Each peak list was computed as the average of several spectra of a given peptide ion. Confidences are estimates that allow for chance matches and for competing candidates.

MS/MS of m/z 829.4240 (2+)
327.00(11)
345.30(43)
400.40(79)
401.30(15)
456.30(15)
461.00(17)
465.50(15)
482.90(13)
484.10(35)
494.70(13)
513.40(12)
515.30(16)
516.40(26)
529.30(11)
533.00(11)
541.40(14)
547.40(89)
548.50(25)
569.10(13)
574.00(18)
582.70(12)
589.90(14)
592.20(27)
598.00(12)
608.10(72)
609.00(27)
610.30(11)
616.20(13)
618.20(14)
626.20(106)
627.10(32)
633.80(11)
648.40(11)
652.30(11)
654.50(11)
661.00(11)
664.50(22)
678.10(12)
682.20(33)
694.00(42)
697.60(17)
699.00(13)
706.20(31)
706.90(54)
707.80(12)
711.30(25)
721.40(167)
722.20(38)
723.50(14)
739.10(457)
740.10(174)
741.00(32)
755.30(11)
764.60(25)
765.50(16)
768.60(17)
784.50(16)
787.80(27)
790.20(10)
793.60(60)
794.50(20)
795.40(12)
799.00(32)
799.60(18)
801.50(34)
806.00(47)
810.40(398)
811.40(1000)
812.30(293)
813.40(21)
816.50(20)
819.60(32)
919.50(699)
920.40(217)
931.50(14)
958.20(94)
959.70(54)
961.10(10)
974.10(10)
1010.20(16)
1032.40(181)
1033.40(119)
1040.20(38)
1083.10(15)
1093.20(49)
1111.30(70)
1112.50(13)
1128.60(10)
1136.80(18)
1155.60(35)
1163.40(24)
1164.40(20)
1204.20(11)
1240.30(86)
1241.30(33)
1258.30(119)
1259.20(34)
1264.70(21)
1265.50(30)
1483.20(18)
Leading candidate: FVFTMLPSSTFPQR, 99%
Modified residues: none | Theoretical neutral mass: 1656.8334 Da | Backbone bonds with an ion: 7 of 13 | Source protein: Presequence protease, mitochondrial (cym1, O42908) | Location: 484-497 | Order not shown by the fragments: F1-V2, P7-T10, P12-R14
Annotation: y4 547.40; y4 M+1 548.50; b5-H2O 608.10; b5-H2O M+1 609.00; b5 626.20; b5 M+1 627.10; y12^2+ 706.20; a6 711.30; b6-H2O 721.40; b6 739.10; b6 M+1 740.10; y8 919.50; y8 M+1 920.40; y9 1032.40; y9 M+1 1033.40; b10 1111.30; b10 M+1 1112.50; y10 1163.40; y10 M+1 1164.40; b11-H2O 1240.30; b11-H2O M+1 1241.30; b11 1258.30; b11 M+1 1259.20; y11 1264.70

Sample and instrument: organism=Schizosaccharomyces pombe. Frag. method: CID. Low-resolution MS/MS; allow 0.5 m/z on fragment masses.